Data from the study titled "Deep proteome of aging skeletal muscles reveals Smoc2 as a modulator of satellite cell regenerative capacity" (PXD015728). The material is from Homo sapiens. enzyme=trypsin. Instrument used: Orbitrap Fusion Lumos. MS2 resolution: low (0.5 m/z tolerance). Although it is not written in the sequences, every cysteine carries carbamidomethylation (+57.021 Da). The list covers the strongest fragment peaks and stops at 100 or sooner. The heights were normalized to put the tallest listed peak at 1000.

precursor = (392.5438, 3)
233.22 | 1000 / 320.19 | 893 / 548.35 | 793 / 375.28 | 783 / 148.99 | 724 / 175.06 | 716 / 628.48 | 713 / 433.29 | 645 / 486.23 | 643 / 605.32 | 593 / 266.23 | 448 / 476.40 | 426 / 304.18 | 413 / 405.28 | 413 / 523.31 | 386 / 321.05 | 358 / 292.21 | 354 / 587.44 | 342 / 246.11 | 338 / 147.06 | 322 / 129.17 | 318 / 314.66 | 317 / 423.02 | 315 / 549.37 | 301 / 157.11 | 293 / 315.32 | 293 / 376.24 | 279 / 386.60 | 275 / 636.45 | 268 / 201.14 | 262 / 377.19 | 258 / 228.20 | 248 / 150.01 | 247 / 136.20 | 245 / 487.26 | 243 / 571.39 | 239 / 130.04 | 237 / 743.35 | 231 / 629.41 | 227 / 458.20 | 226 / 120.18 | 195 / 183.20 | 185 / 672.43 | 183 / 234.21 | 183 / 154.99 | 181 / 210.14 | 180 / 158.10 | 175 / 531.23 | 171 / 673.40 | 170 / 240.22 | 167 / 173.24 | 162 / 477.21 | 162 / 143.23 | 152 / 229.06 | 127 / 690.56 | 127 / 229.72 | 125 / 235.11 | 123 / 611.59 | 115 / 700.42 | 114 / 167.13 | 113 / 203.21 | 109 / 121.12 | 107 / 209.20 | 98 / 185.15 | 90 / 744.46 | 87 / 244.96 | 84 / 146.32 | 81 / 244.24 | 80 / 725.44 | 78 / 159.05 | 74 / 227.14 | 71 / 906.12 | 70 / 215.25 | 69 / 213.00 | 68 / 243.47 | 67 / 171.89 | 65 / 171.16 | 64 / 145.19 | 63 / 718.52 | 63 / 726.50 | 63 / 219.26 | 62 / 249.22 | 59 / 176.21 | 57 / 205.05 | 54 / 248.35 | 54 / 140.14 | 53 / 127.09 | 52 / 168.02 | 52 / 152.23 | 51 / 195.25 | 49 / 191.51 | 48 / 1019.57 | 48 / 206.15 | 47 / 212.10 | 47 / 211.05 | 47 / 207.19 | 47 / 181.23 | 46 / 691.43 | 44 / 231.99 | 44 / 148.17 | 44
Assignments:
120.18 → immonium F
175.06 → y1
201.14 → a2
244.24 → y2-H2O
375.28 → y3
376.24 → y3 iso1
386.60 → parent-H2O+++
433.29 → b4
548.35 → b5
549.37 → b5 iso1
628.48 → y5
629.41 → y5 iso1
725.44 → y6-H2O
743.35 → y6
744.46 → y6 iso1
Peptide: EVGFDPRLSR (99%)
Mods: none; Formula: C51H82N16O16; Bonds covered: 4 of 9; Order not shown by the fragments: E1-F4, P6-R7, L8-S9